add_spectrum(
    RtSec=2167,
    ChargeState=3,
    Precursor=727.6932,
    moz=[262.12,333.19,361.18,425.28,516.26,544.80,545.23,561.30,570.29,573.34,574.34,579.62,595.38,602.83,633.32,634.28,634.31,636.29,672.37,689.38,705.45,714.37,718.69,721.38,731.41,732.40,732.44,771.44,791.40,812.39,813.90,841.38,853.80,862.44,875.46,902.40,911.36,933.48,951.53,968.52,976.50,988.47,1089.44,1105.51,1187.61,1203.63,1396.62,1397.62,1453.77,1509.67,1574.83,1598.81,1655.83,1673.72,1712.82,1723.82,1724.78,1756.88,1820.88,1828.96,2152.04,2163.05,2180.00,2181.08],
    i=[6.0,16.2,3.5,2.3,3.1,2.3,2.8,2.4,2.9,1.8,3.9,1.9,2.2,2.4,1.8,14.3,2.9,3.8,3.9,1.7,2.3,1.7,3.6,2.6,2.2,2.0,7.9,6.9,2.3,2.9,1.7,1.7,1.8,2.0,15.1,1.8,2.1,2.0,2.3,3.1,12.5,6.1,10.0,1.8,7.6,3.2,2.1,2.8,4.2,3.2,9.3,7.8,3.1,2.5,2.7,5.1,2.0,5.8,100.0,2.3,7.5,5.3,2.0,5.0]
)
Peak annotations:
262.12 → b3+
333.19 → a4+
361.18 → b4+
425.28 → internal PTLI
545.23 → y10++
570.29 → y6-CH4SO+
595.38 → internal PTLIAV
634.28 → y6+
672.37 → b7+
813.90 → b16-H2O++
1089.44 → y10+
1396.62 → y13+
1397.62 → y13+ isotope
1509.67 → y14+
1723.82 → y16+
1756.88 → y17-CH4SO+
1820.88 → y17+
Proposed sequence: GFGVPTLIAVHPENDPKGEGM(ox)
Chance of being right: 80%

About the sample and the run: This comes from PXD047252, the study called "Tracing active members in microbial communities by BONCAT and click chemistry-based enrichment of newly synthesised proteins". Species in the dataset: Saccharomyces cerevisiae and Escherichia coli str. K-12 substr. W3110. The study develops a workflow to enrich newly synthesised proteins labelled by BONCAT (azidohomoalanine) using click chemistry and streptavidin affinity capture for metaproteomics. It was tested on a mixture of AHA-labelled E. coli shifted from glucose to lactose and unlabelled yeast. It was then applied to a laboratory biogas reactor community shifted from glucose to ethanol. Sample details: extract: newly synthesised protein eluate (amino acid-blocked streptavidin beads). The enzyme used for digestion was trypsin. Acquisition was done on Bruker Daltonics timsTOF series.